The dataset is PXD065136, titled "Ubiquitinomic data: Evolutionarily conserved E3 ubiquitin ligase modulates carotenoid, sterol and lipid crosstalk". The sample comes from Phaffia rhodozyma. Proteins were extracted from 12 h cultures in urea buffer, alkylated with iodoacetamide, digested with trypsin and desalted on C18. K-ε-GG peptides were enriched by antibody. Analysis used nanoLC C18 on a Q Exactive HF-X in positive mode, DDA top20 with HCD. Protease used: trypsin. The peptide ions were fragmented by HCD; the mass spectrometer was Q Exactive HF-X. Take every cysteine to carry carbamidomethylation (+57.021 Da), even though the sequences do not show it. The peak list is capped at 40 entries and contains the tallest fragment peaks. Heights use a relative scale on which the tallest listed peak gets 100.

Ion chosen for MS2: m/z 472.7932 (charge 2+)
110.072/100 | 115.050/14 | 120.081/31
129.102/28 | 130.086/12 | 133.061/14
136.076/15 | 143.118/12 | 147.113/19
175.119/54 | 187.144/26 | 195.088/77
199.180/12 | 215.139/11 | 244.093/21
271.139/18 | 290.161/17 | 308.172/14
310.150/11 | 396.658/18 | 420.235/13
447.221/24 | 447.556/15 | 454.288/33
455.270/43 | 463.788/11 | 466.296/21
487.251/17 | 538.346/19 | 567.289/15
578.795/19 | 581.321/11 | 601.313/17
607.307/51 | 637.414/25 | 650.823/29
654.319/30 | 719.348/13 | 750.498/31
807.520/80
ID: HGLVILHR 99%
Mods: none | Elemental formula: C43H73N15O9 | Monoisotopic mass: 943.5716 Da | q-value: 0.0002 | From protein: Transcriptional effector CCR4-related protein (A0A0F7SXL0) | Precursor neutral mass: 943.572 Da
Fragment assignments: 175.119: y1, 538.346: y4, 637.414: y5, 750.498: y6, 807.520: y7, 195.088: b2, 308.172: b3, 290.161: b3-H2O, 463.788: precursor-H2O(2+), 110.072: H immonium